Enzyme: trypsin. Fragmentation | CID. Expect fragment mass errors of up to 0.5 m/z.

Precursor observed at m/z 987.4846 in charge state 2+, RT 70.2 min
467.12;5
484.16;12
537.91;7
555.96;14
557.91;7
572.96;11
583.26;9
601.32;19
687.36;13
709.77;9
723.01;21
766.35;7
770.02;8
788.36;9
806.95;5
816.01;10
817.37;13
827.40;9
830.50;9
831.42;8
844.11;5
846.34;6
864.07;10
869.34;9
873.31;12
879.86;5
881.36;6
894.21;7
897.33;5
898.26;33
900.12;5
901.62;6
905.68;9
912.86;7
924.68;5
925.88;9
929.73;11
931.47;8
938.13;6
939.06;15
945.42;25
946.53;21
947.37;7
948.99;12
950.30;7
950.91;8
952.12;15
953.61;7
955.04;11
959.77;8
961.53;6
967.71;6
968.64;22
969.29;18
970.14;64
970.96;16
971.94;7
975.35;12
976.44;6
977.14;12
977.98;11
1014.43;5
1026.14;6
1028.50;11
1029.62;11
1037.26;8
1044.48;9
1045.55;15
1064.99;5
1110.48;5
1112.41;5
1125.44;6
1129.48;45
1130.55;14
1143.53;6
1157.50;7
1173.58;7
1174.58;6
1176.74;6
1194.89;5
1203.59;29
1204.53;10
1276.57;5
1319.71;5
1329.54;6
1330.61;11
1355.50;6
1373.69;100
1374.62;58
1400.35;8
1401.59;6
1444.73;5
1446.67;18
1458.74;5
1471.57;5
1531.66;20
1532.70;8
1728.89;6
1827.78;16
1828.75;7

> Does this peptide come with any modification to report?
No modifications to list.

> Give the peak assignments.
b(6)-H2O at 583.26, b(6) at 601.32, y(11) 2+ at 687.36, y(12) 2+ at 723.01, y(13) 2+ at 766.35, y(14) 2+ at 816.01, y(6) at 817.37, b(8)-H2O at 827.40, y(15) 2+ at 873.31, y(7) at 931.47, y(8)-H2O at 1014.43, y(9)-NH3 at 1112.41, y(9) at 1129.48, y(9) iso1 at 1130.55, b(11) at 1157.50, y(10) at 1276.57, y(11) at 1373.69, y(11) iso1 at 1374.62, y(12) at 1444.73, b(13) at 1471.57, y(13) at 1531.66, y(13) iso1 at 1532.70, b(16) at 1827.78, b(16) iso1 at 1828.75

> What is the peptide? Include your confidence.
{"DIDVSAPFPTNQWQEVK": "99%"}

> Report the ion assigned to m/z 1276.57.
The peak at m/z 1276.57 comes from y(10), that is, the last 10 residues (FPTNQWQEVK), charge 1+.

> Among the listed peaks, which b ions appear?
b6, b11, b13 and b16.

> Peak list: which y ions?
y6, y7, y9, y10, y11, y12, y13, y14 and y15.